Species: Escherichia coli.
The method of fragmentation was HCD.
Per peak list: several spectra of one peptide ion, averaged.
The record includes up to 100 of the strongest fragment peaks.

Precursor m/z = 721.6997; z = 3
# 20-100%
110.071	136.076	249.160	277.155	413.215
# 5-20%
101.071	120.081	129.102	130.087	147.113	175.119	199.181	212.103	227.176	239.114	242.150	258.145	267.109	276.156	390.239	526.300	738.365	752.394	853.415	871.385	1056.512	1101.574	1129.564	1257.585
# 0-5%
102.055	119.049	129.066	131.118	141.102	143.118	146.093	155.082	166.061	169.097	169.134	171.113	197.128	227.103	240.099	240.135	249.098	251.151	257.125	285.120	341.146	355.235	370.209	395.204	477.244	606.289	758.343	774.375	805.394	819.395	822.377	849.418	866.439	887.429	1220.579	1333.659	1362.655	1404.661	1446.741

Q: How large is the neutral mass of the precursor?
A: 2162.077 Da [(m/z − 1.00728) × 3].

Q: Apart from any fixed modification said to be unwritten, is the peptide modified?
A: Yes, the peptide has a sodium ion in place of a proton on E14.

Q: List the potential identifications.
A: YLLLQQFSNPANPEIHEK, carrying a sodium ion in place of a proton (+21.982 Da) at an undetermined site
Confidence in the match: high, 99%

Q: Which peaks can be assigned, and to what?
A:
* 101.071 = imm Q
* 102.055 = imm E
* 110.071 = imm H
* 120.081 = imm F
* 129.102 = y1-H2O+
* 130.087 = y1-NH3+
* 136.076 = imm Y
* 141.102 = internal PA-CO
* 147.113 = y1+
* 169.097 = internal PA
* 199.181 = internal LL-CO
* 212.103 = internal NP
* 227.176 = internal LL
* 239.114 = internal HE-CO
* 242.150 = internal LQ
* 249.098 = internal HE-H2O
* 249.160 = a2+
* 251.151 = internal IH
* 257.125 = internal QQ
* 258.145 = y2-H2O+
* 267.109 = internal HE
* 276.156 = y2+
* 277.155 = b2+
* 355.235 = internal LLQ
* 370.209 = internal LQQ
* 390.239 = b3+
* 395.204 = y3-H2O+
* 413.215 = y3+
* 526.300 = y4+
* 758.343 = y13-NH3++
* 774.375 = y6+
* 822.377 = y14-NH3++
* 871.385 = y7-NH3+
* 887.429 = y15++
* 1056.512 = y9+
* 1257.585 = y11+
* 1404.661 = y12+

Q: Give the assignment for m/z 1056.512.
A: The peak at m/z 1056.512 belongs to y9+, i.e. the last 9 residues (PANPEIHEK), charge 1+.

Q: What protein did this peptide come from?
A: Cysteine synthase A (cysK, P0ABK5), residues 138 to 155.

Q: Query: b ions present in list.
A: b2 and b3.

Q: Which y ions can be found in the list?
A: y1, y2, y3, y4, y6, y9, y11, y12 and y15.